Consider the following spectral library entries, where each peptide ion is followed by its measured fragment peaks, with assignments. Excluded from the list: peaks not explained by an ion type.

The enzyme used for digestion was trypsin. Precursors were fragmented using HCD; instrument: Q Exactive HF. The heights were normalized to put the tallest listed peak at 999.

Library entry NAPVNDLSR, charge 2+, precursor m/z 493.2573
1) 141.102:35 [int AP-CO]
2) 158.093:999 [a2]
3) 169.097:47 [int AP]
4) 169.134:671 [int PV-CO]
5) 175.119:123 [y1]
6) 186.087:254 [b2]
7) 197.129:259 [int PV]
8) 230.078:24 [int ND]
9) 244.141:24 [y2-H2O]
10) 245.125:32 [y2-NH3]
11) 262.150:60 [y2]
12) 266.114:31 [b3-NH3]
13) 283.140:51 [b3]
14) 311.171:40 [int PVN]
15) 316.149:33 [int DLS]
16) 375.235:219 [y3]
17) 392.204:36 [y7-NH3++]
18) 400.717:602 [y7++]
19) 426.197:51 [int PVND]
20) 436.234:28 [y8++]
21) 490.264:103 [y4]
22) 587.282:60 [y5-NH3]
23) 604.306:718 [y5]
24) 703.372:364 [y6]
25) 783.402:42 [y7-NH3]
26) 800.426:969 [y7]
Match confidence: 99%

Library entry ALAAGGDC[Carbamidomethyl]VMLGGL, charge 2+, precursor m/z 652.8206
1) 104.053:275 [immonium M]
2) 132.102:999 [y1]
3) 157.134:390 [a2]
4) 171.113:212 [y2-H2O]
5) 185.129:442 [b2]
6) 189.123:655 [y2]
7) 228.134:197 [y3-H2O]
8) 230.077:52 [int GGD]
9) 246.145:359 [y3]
10) 256.165:281 [b3]
11) 301.114:60 [int AGGD]
12) 327.202:57 [b4]
13) 359.229:141 [y4]
14) 556.276:61 [b7]
15) 716.305:114 [b8]
16) 787.376:62 [a9]
17) 797.366:48 [b9-H2O]
18) 815.372:209 [b9]
19) 946.410:156 [b10]
Match confidence: 99%